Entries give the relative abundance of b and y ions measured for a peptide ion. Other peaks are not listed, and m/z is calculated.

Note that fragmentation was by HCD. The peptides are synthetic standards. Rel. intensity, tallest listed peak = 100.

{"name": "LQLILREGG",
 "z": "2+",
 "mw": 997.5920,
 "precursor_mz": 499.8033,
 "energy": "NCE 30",
 "ions": [[242.150,56,"b2"],[322.690,1,"y6^2"],[355.234,14,"b3"],[418.204,9,"y4"],[443.261,2,"y8^2"],[468.318,2,"b4"],[531.289,26,"y5"],[644.373,37,"y6"],[757.457,100,"y7"],[885.515,6,"y8"]]}

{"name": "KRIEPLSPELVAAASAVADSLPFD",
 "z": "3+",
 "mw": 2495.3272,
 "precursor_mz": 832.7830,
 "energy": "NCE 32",
 "ions": [[281.113,24,"y2"],[378.166,100,"y3"],[412.753,2,"b7^2"],[491.250,2,"y4"],[525.801,5,"b9^2"],[527.330,4,"b4"],[582.343,10,"b10^2"],[631.877,9,"b11^2"],[667.396,9,"b12^2"],[702.914,11,"b13^2"],[737.467,4,"b6"],[738.433,10,"b14^2"],[781.949,6,"b15^2"],[817.467,15,"b16^2"],[824.499,4,"b7"],[867.001,11,"b17^2"],[902.520,5,"b18^2"],[960.033,4,"b19^2"],[1003.549,6,"b20^2"],[1050.594,2,"b9"],[1060.092,5,"b21^2"],[1163.678,2,"b10"],[1262.747,2,"b11"]]}

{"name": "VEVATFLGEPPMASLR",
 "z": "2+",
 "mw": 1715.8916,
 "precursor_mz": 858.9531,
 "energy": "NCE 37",
 "ions": [[175.119,9,"y1"],[229.118,39,"b2"],[288.203,2,"y2"],[328.187,10,"b3"],[375.235,2,"y3"],[399.224,3,"b4"],[446.272,2,"y4"],[674.365,4,"y6"],[771.418,100,"y7"],[900.461,4,"y8"],[957.482,44,"y9"],[1070.566,23,"y10"],[1217.635,15,"y11"],[1318.682,12,"y12"],[1389.719,6,"y13"],[1488.788,3,"y14"]]}

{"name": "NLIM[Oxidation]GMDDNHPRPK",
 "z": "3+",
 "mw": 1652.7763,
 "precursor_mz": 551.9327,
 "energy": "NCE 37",
 "ions": [[147.113,15,"y1"],[228.134,29,"b2"],[244.166,23,"y2"],[317.693,2,"y5^2"],[341.218,13,"b3"],[374.714,7,"y6^2"],[400.267,2,"y3"],[489.741,3,"y8^2"],[497.319,100,"y4"],[555.261,6,"y9^2"],[583.772,23,"y10^2"],[634.378,15,"y5"],[657.290,16,"y11^2"],[713.832,6,"y12^2"],[748.421,19,"y6"],[863.448,13,"y7"],[978.475,17,"y8"],[1109.516,2,"y9"],[1166.537,19,"y10"]]}

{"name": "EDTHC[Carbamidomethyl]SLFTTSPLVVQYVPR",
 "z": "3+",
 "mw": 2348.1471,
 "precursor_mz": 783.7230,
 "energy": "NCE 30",
 "ions": [[175.119,12,"y1"],[272.172,38,"y2"],[371.240,15,"y3"],[483.183,3,"b4"],[495.703,4,"b8^2"],[534.303,33,"y4"],[535.821,25,"y9^2"],[546.227,10,"b9^2"],[643.214,4,"b5"],[662.362,53,"y5"],[730.246,8,"b6"],[761.430,76,"y6"],[843.330,33,"b7"],[860.499,60,"y7"],[973.583,18,"y8"],[990.399,27,"b8"],[1070.636,100,"y9"],[1091.446,5,"b9"],[1157.668,12,"y10"],[1258.715,3,"y11"],[1279.526,4,"b11"]]}

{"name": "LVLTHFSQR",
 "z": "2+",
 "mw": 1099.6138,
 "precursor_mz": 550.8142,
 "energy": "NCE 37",
 "ions": [[175.119,42,"y1"],[213.160,75,"b2"],[337.672,77,"y5^2"],[388.196,28,"y6^2"],[390.210,27,"y3"],[444.738,14,"y7^2"],[494.272,14,"y8^2"],[537.278,82,"y4"],[674.337,63,"y5"],[775.385,100,"y6"],[888.469,94,"y7"]]}

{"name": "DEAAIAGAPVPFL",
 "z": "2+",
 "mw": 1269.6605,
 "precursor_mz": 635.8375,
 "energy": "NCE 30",
 "ions": [[132.102,6,"y1"],[245.077,17,"b2"],[279.170,14,"y2"],[316.114,36,"b3"],[376.223,100,"y3"],[387.151,48,"b4"],[500.235,10,"b5"],[571.272,4,"b6"],[572.344,9,"y5"],[628.294,5,"b7"],[643.381,1,"y6"],[699.331,13,"b8"],[771.440,5,"y8"],[796.384,2,"b9"],[884.524,2,"y9"],[895.452,4,"b10"]]}